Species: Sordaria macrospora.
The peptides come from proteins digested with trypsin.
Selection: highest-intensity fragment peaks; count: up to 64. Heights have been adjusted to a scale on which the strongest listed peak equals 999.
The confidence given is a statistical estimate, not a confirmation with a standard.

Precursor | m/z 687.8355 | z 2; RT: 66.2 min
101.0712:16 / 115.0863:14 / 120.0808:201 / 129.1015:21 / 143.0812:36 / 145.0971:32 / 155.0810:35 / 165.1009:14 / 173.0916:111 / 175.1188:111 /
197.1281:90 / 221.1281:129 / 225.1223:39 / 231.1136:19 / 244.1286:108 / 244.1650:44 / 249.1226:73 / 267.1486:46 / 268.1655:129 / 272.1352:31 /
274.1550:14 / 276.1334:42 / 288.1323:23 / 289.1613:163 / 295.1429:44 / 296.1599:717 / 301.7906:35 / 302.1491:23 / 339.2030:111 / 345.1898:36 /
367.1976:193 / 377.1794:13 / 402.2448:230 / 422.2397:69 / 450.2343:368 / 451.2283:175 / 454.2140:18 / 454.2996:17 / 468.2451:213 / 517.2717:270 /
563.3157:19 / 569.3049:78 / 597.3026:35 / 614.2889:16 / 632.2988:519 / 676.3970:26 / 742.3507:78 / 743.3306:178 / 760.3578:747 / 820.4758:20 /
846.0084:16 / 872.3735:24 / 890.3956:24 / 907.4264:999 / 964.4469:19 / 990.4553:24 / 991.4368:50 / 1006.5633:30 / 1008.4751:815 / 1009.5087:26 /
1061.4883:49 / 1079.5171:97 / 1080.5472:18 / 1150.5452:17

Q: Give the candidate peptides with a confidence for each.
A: (-17.03)-QIAATFQDDINR (confidence 0.99)

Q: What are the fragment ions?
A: 101.0712: Q immonium, 115.0863: internal AA-CO, 120.0808: F immonium, 143.0812: internal AA, 145.0971: internal AT-CO, 155.0810: internal AT-H2O, 173.0916: internal AT, 175.1188: y1, 197.1281: a2, 221.1281: internal TF-CO, 225.1223: b2, 231.1136: internal TF-H2O, 244.1286: internal AAT, 249.1226: internal TF, 268.1655: a3, 272.1352: y2-NH3, 276.1334: internal FQ, 289.1613: y2, 296.1599: b3, 339.2030: a4, 367.1976: b4, 377.1794: internal TFQ, 402.2448: y3, 450.2343: b5-H2O, 454.2140: y7^2, 468.2451: b5, 517.2717: y4, 597.3026: b6-H2O, 614.2889: y5-H2O, 632.2988: y5, 742.3507: y6-H2O, 743.3306: y6-NH3, 760.3578: y6, 890.3956: y7-NH3, 907.4264: y7, 990.4553: y8-H2O, 1008.4751: y8, 1079.5171: y9, 1150.5452: y10

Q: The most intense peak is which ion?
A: The identity of the m/z 907.4264 peak is y7: the last 7 residues (FQDDINR), charge 1+.